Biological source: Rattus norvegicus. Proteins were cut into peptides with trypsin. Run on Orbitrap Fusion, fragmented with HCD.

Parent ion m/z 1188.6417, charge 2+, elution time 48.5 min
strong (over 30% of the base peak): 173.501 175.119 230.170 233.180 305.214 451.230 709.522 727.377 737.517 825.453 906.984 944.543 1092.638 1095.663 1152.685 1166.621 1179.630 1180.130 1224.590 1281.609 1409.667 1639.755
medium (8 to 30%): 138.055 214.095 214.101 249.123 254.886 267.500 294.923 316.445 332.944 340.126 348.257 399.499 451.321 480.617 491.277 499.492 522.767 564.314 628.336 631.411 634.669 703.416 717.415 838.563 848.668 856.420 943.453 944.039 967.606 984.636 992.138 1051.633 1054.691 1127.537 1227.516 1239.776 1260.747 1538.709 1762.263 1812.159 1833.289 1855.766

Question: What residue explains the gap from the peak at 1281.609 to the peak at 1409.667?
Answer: Gap of 128.058 observed, consistent with residue mass 128.059 for glutamine (Q).

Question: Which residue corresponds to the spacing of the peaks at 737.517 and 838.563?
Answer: The gap comes to 101.046. The residue that fits is threonine (T), residue mass 101.048.

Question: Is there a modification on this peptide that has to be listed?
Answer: Yes, record a TMTpro tag on the N-terminus and a TMTpro tag on K1.

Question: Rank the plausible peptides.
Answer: (+304.21)-K(+304.21)TEQGPPSSEYIFER
Assignment confidence: 0.99

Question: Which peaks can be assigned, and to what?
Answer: 175.12 -> y1; 305.21 -> cleaved tag; 737.52 -> b1; 727.38 -> y5; 1281.61 -> y11; 1224.59 -> y10; 906.98 -> b11(2+); 1180.13 -> parent-NH3(2+); 1152.69 -> b5; 825.45 -> b10(2+); 709.52 -> a1; 1095.66 -> b4; 451.23 -> y3; 1409.67 -> y12; 1179.63 -> parent-H2O(2+); 1639.76 -> y14; 967.61 -> b3; 856.42 -> y6; 717.42 -> b8(2+); 943.45 -> y7; 1127.54 -> y9; 838.56 -> b2; 1538.71 -> y13; 564.31 -> y4

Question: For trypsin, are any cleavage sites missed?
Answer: 1, C-terminal to K1.

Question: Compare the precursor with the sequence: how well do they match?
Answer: From the calculated m/z, 1188.6382, an error of +3.0 ppm follows.

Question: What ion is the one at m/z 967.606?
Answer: m/z: 967.606 | Ion: b3 | Description: the first 3 residues (KTE), charge 1+

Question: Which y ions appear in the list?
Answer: y1, y3, y4, y5, y6, y7, y9, y10, y11, y12, y13 and y14.